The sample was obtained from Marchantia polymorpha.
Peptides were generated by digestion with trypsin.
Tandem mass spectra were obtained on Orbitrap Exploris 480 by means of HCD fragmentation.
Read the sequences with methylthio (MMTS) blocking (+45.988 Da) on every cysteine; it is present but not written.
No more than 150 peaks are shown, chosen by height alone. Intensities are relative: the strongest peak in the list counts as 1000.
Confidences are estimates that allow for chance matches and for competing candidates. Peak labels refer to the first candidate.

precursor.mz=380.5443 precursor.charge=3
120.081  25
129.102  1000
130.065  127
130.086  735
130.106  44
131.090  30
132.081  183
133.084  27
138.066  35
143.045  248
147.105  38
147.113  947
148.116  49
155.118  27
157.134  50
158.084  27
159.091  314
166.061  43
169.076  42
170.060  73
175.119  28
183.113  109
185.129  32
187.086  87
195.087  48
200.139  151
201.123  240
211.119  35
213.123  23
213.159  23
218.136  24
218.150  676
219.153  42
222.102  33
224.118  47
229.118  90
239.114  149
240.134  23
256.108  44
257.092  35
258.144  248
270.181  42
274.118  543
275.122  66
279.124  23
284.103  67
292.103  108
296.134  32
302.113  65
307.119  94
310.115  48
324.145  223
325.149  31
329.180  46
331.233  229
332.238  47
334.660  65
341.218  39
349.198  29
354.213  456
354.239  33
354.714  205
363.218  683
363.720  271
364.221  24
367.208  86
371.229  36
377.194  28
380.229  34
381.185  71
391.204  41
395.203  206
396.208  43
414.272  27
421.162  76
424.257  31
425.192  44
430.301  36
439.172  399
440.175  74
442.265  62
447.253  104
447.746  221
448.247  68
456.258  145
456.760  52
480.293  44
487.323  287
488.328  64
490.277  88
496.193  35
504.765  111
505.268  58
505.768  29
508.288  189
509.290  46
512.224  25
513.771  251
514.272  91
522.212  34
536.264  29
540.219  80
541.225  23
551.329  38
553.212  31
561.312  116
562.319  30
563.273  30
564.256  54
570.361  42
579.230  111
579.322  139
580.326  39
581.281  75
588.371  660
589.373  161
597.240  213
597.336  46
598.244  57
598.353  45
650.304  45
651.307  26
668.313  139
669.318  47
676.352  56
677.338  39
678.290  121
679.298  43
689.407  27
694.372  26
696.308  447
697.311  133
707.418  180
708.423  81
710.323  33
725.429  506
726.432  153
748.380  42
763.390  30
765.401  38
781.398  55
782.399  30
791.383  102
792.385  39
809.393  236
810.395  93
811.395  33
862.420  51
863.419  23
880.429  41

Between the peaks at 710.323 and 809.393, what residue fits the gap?
Gap of 99.070 observed, consistent with residue mass 99.068 for valine (V).

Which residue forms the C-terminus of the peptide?
Lysine [K].

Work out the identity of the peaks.
147.113 y1 +K, 218.150 y2 +A, 331.233 y3 +L, 430.301 y4 +V, 487.323 y5 +G, 588.371 y6 +T, 725.429 y7 +H, 363.218 y7^2+, 456.258 y8^2+ +W, 513.771 y9^2+ +D, 229.118 b2 +ID, 710.323 b6, 809.393 b7 +V, 129.102 y1-H2O, 130.086 y1-NH3, 200.139 y2-H2O, 570.361 y6-H2O, 707.418 y7-H2O, 354.213 y7-H2O^2+, 447.253 y8-H2O^2+, 447.746 y8-NH3^2+, 504.765 y9-H2O^2+, 791.383 b7-H2O, 201.123 a2, 781.398 a7, 157.134 int. LA-CO, 185.129 int. LA, 211.119 int. HT-CO, 213.159 int. VL, 239.114 int. HT, 240.134 int. TGV-H2O, 258.144 int. TGV, 270.181 int. GVL, 274.118 int. DW-CO, 296.134 int. HTG, 302.113 int. DW, 324.145 int. WH, 341.218 int. GVLA, 371.229 int. TGVL, 395.203 int. HTGV, 425.192 int. WHT, 439.172 int. DWH, 540.219 int. DWHT, 159.091 immonium W, 130.106 y1-H2O isotope, 131.090 y1-NH3 isotope, 148.116 y1 isotope, 219.153 y2 isotope, 275.122 int. DW-CO isotope, 325.149 int. WH isotope, 332.238 y3 isotope, 354.714 y7-H2O^2+ isotope, 363.720 y7^2+ isotope, 364.221 y7^2+ 2nd isotope, 396.208 int. HTGV isotope, 440.175 int. DWH isotope, 448.247 y8-NH3^2+ isotope, 456.760 y8^2+ isotope, 488.328 y5 isotope, 505.268 y9-H2O^2+ isotope, 505.768 y9-H2O^2+ 2nd isotope, 514.272 y9^2+ isotope, 541.225 int. DWHT isotope, 589.373 y6 isotope, 708.423 y7-H2O isotope, 726.432 y7 isotope, 782.399 a7 isotope, 792.385 b7-H2O isotope, 810.395 b7 isotope, 811.395 b7 2nd isotope

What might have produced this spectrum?
IDWHTGVLAK
Probability: 99%
Also possible: none in contention